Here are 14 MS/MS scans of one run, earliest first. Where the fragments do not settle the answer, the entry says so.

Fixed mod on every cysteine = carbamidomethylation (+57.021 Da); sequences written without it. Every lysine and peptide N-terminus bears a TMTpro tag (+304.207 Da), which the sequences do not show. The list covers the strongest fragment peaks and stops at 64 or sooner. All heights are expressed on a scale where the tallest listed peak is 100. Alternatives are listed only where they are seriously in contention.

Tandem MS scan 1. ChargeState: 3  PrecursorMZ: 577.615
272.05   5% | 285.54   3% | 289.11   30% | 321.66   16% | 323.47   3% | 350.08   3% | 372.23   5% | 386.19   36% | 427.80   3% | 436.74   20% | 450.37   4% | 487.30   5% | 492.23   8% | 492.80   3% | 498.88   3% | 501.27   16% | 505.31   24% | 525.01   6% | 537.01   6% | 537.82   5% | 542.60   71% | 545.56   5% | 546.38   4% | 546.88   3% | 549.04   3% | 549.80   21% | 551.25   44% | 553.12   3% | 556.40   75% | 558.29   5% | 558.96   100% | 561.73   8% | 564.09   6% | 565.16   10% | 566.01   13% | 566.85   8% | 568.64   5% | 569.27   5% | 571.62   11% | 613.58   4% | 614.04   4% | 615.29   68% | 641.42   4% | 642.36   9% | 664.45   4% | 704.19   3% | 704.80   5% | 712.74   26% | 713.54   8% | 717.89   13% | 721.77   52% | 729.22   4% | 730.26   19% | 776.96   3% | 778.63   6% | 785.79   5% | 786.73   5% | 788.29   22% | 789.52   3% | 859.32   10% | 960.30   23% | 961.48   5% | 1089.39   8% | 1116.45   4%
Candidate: SIHETEDPNDNR
Confidence: near certain, 99%
Peak annotations:
- b7++, 558.96
- y5, 615.29
- b10++, 721.77
- b4++, 386.19
- y2, 289.11
- b10-H2O++, 712.74
- b2, 505.31
- y8, 960.30
- b7-H2O++, 549.80
- b5++, 436.74
- y6, 730.26
- b6++, 501.27
- b3++, 321.66
- parent-H2O+++, 571.62
- y7, 859.32
- b3, 642.36
- y9, 1089.39
- y2-NH3, 272.05
- b2-H2O, 487.30
- y8 13C, 961.48
- b7, 1116.45
- b9++, 664.45

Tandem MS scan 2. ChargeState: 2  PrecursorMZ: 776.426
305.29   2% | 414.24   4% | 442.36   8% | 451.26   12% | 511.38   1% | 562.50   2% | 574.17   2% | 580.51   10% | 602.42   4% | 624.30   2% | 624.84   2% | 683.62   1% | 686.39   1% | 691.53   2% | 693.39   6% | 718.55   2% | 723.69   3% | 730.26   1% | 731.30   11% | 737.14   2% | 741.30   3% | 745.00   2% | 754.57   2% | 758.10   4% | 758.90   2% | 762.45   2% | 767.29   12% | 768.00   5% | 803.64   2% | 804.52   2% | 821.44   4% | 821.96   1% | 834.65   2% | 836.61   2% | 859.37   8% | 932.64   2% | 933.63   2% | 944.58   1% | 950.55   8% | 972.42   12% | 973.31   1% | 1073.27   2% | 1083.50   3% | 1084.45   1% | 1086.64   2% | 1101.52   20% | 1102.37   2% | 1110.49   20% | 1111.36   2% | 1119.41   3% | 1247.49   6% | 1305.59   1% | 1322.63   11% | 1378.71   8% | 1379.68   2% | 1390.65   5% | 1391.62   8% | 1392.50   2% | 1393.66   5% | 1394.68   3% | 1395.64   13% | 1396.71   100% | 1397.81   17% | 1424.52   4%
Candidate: HCEQLEK
Confidence: near certain, 99%
Peak annotations:
- y6, 1110.49
- b6, 1101.52
- parent-H2O++, 767.29
- y1, 451.26
- b5, 972.42
- b3, 731.30
- y2, 580.51
- y5, 950.55
- b1, 442.36
- b4, 859.37
- y3, 693.39
- y4, 821.44
- b2, 602.42
- a1, 414.24
- b6-H2O, 1083.50
- y6 13C, 1111.36
- y5-NH3, 933.63
- b6 13C, 1102.37
- b5 13C, 973.31

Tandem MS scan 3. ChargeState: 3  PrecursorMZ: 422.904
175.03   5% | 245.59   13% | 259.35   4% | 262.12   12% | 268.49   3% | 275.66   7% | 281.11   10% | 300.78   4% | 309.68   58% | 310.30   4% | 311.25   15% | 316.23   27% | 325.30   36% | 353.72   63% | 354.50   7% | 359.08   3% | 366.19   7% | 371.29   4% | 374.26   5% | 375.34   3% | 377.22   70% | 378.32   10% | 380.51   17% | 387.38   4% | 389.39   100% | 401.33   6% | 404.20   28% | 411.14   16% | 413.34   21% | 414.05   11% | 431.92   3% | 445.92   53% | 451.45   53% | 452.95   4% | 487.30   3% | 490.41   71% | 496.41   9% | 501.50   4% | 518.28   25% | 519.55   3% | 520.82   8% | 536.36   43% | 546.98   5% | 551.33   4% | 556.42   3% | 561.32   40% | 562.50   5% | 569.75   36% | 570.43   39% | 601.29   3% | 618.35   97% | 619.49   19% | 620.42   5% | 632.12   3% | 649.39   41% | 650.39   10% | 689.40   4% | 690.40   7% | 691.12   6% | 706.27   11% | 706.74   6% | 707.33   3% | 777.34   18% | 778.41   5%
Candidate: GSSIGAIDSR
Confidence: near certain, 99%
Peak annotations:
- b6++, 389.39
- y6, 618.35
- y4, 490.41
- y3, 377.22
- b5++, 353.72
- y6++, 309.68
- b7++, 445.92
- b3, 536.36
- b4, 649.39
- y5, 561.32
- b3-H2O, 518.28
- y6 13C, 619.49
- b6, 777.34
- b6-H2O++, 380.51
- y4++, 245.59
- y2, 262.12
- y5++, 281.11
- y3 13C, 378.32
- b4 13C, 650.39
- y7++, 366.19
- b6 13C, 778.41
- y5 13C, 562.50

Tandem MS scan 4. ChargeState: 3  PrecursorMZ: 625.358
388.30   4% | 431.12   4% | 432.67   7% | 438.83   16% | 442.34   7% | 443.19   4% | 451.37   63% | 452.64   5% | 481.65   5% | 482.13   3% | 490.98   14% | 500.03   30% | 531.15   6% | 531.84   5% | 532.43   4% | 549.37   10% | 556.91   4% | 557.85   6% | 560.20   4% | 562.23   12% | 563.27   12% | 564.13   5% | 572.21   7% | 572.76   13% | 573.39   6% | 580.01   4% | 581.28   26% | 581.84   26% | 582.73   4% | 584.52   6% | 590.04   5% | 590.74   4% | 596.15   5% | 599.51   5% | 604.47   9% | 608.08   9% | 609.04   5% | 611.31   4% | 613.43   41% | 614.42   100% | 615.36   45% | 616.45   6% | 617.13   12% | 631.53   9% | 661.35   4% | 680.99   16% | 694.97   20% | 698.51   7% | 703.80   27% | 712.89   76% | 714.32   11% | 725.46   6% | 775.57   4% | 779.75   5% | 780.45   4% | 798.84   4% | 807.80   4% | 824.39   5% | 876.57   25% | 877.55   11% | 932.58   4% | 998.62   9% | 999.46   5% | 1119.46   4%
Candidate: none found

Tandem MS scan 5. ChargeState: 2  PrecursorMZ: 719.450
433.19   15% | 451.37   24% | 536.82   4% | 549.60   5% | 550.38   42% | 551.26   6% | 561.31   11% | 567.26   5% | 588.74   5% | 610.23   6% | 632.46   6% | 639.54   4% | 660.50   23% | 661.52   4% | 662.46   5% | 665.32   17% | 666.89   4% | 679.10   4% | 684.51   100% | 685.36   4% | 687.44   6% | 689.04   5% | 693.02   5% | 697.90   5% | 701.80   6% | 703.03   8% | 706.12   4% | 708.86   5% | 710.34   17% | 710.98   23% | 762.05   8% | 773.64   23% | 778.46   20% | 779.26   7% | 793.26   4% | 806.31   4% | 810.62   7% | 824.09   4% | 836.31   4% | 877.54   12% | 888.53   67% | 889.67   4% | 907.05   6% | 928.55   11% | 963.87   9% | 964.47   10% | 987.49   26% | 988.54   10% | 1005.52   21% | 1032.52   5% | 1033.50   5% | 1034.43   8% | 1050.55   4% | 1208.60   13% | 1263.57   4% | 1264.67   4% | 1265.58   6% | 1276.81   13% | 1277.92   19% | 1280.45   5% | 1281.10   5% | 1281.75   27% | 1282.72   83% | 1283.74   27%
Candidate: QQVLDVK
Confidence: near certain, 99%
Peak annotations:
- b5, 888.53
- y2, 550.38
- b6, 987.49
- y1, 451.37
- b3, 660.50
- b4, 773.64
- y6, 1005.52
- y4, 778.46
- y3, 665.32
- parent-H2O++, 710.34
- b1, 433.19
- y5, 877.54
- b2, 561.31
- b6 13C, 988.54
- y2 13C, 551.26
- a3, 632.46
- b5 13C, 889.67
- b3 13C, 661.52

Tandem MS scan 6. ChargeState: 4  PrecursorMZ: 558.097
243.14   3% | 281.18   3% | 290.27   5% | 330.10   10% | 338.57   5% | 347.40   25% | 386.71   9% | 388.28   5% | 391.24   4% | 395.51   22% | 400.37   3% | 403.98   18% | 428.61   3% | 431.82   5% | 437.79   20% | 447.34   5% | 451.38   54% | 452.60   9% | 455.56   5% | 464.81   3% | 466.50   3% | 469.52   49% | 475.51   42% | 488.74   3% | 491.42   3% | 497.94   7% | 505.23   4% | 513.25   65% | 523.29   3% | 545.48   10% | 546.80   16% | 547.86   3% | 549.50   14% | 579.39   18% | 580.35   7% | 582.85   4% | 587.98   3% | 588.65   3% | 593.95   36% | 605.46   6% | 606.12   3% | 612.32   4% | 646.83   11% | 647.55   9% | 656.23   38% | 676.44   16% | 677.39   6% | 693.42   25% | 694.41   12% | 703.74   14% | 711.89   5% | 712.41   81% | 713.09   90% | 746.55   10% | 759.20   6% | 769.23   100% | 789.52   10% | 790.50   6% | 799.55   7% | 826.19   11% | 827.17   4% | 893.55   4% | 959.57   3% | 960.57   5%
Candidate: AVAFLQRPRGLTYK via the M+1 peak
Confidence: likely, 65%
Peak annotations:
- y9++, 712.41
- y1, 451.38
- b2, 475.51
- b4++, 347.40
- b4, 693.42
- b5++, 403.98
- b4 13C, 694.41
- a2, 447.34

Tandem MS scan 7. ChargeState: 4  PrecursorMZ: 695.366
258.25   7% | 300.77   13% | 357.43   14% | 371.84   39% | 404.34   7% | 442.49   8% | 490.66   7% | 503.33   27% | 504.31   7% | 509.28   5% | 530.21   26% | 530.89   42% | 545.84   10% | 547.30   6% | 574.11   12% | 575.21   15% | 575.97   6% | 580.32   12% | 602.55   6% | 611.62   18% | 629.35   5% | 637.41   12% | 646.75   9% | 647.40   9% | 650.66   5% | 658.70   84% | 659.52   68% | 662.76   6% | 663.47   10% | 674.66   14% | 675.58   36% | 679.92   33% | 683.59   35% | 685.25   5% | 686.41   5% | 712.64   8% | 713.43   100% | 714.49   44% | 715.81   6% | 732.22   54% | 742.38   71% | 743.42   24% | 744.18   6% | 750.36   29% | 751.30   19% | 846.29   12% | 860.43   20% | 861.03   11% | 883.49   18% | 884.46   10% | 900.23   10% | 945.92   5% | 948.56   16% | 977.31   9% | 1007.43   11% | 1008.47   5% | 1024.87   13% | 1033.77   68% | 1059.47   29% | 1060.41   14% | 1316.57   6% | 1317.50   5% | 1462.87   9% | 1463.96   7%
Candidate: VVPLP(ox)GPP(ox)GAAGLP(ox)GSP(ox)GFP(ox)GPQGDR
Confidence: likely, 70%
Peak annotations:
- b4, 713.43
- y13++, 658.70
- y7, 742.38
- y22++, 1033.77
- b13++, 732.22
- b4 13C, 714.49
- y7++, 371.84
- b12++, 675.58
- y10, 1059.47
- b2, 503.33
- y10++, 530.21
- y7 13C, 743.42
- b16++, 860.43
- b6, 883.49
- y20++, 948.56
- b4++, 357.43
- y10 13C, 1060.41
- b3++, 300.77
- b6 13C, 884.46
- y19++, 900.23
- b13, 1462.87
- y21++, 977.31
- b1, 404.34
- b13 13C, 1463.96
- b2 13C, 504.31
- y14++, 715.81
- b8++, 547.30
- y13, 1316.57
- y13 13C, 1317.50
- y6, 629.35

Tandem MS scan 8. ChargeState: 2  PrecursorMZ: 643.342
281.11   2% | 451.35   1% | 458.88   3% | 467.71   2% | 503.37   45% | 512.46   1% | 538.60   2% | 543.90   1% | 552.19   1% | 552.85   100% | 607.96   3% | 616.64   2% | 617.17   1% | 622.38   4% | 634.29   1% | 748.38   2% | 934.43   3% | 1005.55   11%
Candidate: VEGGTWAVY
Confidence: very likely, 85%
Peak annotations:
- b7, 1005.55
- b6, 934.43
- y2, 281.11
- b5, 748.38

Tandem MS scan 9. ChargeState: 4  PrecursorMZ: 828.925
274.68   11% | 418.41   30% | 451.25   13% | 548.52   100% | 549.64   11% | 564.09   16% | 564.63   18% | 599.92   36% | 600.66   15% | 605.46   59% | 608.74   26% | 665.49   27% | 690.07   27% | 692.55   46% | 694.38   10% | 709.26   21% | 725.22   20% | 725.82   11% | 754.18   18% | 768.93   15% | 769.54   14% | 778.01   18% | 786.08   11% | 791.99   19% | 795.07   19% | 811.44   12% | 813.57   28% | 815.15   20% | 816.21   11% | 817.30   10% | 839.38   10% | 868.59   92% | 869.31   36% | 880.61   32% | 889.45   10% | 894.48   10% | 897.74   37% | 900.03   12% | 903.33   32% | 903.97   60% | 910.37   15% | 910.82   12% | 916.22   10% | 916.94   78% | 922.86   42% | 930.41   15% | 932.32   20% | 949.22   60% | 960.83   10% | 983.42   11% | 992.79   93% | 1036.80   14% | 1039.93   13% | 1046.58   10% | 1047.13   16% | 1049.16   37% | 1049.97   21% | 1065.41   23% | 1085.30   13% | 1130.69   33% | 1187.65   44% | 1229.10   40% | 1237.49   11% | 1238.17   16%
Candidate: LPSNVDQSALSCSLSADGMLTFSGPK plus a sodium ion in place of a proton (+21.982 Da), site not determined
Confidence: very likely, 90%
Peak annotations:
- y2, 548.52
- y16++, 992.79
- y15++, 949.22
- y3, 605.46
- y4, 692.55
- y17++, 1049.16
- y14++, 869.31
- b19++, 1130.69
- b1, 418.41
- y10++, 690.07
- b18++, 1065.41
- y12++, 768.93
- b17++, 1036.80
- y1, 451.25
- y2 13C, 549.64
- b14++, 889.45
- y5, 839.38

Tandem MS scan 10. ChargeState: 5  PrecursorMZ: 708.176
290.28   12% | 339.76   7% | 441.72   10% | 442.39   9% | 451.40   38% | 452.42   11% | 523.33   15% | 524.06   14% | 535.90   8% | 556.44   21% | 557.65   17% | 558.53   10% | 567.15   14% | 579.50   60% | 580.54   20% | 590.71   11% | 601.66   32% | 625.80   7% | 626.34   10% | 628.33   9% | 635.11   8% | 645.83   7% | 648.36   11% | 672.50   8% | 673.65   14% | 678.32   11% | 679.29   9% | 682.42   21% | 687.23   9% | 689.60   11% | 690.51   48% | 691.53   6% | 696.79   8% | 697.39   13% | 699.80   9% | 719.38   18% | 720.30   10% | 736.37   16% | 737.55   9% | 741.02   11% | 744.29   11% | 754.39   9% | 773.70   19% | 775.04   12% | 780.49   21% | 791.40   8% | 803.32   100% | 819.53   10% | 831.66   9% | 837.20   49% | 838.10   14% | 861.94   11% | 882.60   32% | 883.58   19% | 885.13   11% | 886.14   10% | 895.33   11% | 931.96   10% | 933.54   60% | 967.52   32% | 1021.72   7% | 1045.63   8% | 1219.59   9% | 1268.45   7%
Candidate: TLEAYYSSPQDLPYPDPAIAQFSVQK
Confidence: very likely, 90%
Peak annotations:
- y12++, 803.32
- y2, 579.50
- b12++, 837.20
- y1, 451.40
- b5, 882.60
- y7++, 556.44
- y2 13C, 580.54
- b5 13C, 883.58
- b4, 719.38
- y2++, 290.28
- y1 13C, 452.42
- b3, 648.36
- b4 13C, 720.30
- b8, 1219.59
- b6, 1045.63
- y3++, 339.76

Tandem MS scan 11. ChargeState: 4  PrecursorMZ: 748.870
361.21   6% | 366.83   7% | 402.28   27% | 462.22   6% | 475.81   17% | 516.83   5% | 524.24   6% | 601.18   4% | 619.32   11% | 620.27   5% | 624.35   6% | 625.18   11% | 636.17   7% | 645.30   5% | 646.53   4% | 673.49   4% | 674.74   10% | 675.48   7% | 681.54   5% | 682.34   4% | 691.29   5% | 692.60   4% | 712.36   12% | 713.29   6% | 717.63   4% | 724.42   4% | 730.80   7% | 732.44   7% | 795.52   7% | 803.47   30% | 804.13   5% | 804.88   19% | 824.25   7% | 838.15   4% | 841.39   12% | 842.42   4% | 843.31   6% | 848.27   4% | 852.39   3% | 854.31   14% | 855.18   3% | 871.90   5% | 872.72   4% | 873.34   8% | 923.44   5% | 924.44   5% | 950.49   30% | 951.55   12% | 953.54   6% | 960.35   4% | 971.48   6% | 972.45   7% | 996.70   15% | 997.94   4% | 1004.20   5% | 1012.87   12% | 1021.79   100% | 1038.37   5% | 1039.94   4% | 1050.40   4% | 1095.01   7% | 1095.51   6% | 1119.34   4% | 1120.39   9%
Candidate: GQELAFPLSPDWQVDYESYTWR via the M+1 peak
Confidence: near certain, 99%
Peak annotations:
- y16++, 1021.79
- b5, 803.47
- b6, 950.49
- b5++, 402.28
- b6++, 475.81
- y6, 841.39
- b6 13C, 951.55
- y5, 712.36
- y4, 625.18
- b3, 619.32
- y13++, 873.34
- b4, 732.44
- y17++, 1095.01
- y5 13C, 713.29
- y3, 462.22
- y2, 361.21
- b3 13C, 620.27
- y6 13C, 842.42

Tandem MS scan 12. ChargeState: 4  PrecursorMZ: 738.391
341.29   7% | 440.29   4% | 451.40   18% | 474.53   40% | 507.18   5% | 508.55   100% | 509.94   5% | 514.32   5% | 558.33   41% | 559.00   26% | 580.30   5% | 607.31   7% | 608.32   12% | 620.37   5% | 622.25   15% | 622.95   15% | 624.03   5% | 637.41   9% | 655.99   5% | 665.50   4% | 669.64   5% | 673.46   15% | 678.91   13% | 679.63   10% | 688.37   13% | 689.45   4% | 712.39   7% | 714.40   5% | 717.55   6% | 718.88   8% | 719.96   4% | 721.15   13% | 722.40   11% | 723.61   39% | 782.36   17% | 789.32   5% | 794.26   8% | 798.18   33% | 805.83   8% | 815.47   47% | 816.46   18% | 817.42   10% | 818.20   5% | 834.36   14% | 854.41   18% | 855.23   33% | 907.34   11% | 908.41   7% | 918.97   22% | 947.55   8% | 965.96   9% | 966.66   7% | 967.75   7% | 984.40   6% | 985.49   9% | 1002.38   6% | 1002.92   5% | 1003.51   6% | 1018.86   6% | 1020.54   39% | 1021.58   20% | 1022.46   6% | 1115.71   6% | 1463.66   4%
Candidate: MRNQPSNVTLSSGFM(ox)AERDGK via the M+1 peak
Confidence: very likely, 85%
Peak annotations:
- y2, 508.55
- b10++, 723.61
- y1, 451.40
- b4, 834.36
- b3-H2O, 688.37
- y8++, 637.41
- y15++, 966.66
- b10-H2O++, 714.40
- b6++, 509.94

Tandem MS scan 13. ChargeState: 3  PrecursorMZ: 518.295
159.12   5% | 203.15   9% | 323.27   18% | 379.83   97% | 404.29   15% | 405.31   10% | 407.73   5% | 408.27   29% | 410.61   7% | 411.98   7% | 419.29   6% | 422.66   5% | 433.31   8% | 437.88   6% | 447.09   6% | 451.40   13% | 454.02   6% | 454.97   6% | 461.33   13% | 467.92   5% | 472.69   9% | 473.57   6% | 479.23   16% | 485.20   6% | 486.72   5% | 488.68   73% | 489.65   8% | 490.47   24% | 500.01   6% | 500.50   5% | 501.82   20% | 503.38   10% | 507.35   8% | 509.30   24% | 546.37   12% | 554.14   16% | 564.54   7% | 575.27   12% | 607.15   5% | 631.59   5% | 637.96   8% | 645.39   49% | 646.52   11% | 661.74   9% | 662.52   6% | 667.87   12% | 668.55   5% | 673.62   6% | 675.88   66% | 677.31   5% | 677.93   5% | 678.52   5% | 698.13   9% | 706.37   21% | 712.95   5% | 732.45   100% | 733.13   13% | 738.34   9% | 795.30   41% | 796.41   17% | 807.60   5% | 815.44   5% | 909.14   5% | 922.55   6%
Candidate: GALVLGYEGWLA
Confidence: very likely, 90%
Peak annotations:
- b11++, 732.45
- b5++, 379.83
- b10++, 675.88
- b4, 645.39
- y7, 795.30
- b6++, 408.27
- b4++, 323.27
- y7 13C, 796.41
- b8++, 554.14
- b3, 546.37
- y5, 575.27
- b4 13C, 646.52
- y2, 203.15
- y6, 738.34
- b2, 433.31
- b6, 815.44
- Imm-W, 159.12

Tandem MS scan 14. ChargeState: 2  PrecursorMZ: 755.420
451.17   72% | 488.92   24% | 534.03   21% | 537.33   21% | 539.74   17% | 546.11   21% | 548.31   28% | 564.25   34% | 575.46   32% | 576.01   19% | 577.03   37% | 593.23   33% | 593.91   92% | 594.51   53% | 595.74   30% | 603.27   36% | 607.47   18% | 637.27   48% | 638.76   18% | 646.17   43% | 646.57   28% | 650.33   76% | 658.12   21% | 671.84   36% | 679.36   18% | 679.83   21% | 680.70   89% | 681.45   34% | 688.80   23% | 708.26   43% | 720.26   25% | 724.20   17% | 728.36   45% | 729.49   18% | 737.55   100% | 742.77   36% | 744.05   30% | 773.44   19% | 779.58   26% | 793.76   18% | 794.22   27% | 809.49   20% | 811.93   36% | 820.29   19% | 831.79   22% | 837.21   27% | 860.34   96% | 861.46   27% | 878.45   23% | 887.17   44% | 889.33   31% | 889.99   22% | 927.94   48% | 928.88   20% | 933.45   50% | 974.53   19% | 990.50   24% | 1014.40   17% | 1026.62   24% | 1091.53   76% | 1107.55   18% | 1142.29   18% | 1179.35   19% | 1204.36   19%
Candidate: MTLPWGTLSSL
Confidence: likely, 75%
Peak annotations:
- y8, 860.34
- b3, 650.33
- b7, 1091.53
- b5, 933.45
- y8 13C, 861.46
- b6, 990.50
- b2, 537.33

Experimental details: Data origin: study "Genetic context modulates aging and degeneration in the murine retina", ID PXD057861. Organism: Mus musculus. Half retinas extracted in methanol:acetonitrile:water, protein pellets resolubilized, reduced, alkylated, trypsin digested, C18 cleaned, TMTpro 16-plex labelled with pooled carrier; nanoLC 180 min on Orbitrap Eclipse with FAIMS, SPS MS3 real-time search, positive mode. Sample details: material: retina; mixed conditions: nine mouse strains at 4, 12 and 18 months, both sexes, plus pooled carrier channel. The protease used was trypsin. Instrument = Orbitrap Eclipse; fragmentation = CID. Expect fragment mass errors of up to 0.5 m/z.